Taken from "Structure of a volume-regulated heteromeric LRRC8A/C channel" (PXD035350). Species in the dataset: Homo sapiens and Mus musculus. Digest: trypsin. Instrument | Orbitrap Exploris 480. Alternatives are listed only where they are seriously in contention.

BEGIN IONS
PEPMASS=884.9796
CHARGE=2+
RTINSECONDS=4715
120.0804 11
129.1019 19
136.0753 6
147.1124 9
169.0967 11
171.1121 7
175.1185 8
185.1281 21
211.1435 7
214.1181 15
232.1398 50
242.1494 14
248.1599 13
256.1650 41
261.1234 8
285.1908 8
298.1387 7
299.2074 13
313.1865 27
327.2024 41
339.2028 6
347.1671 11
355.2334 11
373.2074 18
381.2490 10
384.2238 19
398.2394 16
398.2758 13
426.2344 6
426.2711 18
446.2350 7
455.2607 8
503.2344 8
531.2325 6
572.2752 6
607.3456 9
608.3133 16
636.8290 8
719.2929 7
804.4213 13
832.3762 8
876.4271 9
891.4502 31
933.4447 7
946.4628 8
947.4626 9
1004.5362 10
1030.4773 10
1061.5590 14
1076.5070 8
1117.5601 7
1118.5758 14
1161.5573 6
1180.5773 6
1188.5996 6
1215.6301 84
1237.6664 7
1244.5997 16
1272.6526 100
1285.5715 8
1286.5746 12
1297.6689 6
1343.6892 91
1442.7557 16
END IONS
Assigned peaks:
mz,ion
1272.6526,y(14)
1343.6892,y(15)
1215.6301,y(13)
232.1398,y(2)
327.2024,b(4)
256.1650,b(3)
891.4502,y(9)
313.1865,int AAAV
185.1281,b(2)
426.2711,b(5)
1442.7557,y(16)
608.3133,y(13)++
214.1181,int AAA
1061.5590,y(11)
242.1494,int AAV
1118.5758,y(12)
804.4213,y(8)
299.2074,a(4)
398.2758,a(5)
347.1671,y(3)
1004.5362,y(10)
636.8290,y(14)++
175.1185,y(1)
446.2350,y(4)
171.1121,int AV
Call: LAAAVAGPGGLSGSTLVDGR (very high)
Mods: none
Molecular formula: C75H129N23O26
Theoretical neutral mass: 1767.9479 Da
Backbone bonds with an ion: 15 of 19
Protein match: Ubiquitin carboxyl-terminal hydrolase 24 (USP24, Q9UPU5)
Protein positions: 682-701
Stretches of unproven order: L1-A2, G13-L16
Probable co-eluting peptide: GVSEAAVLKPSEELPAEATSSVEPEK (3+), giving y(1) 147.1124, y(3) 373.2074, y(8) 876.4271, y(9) 947.4626, y(10) 1076.5070, y(12) 1244.5997, b(13) 1297.6689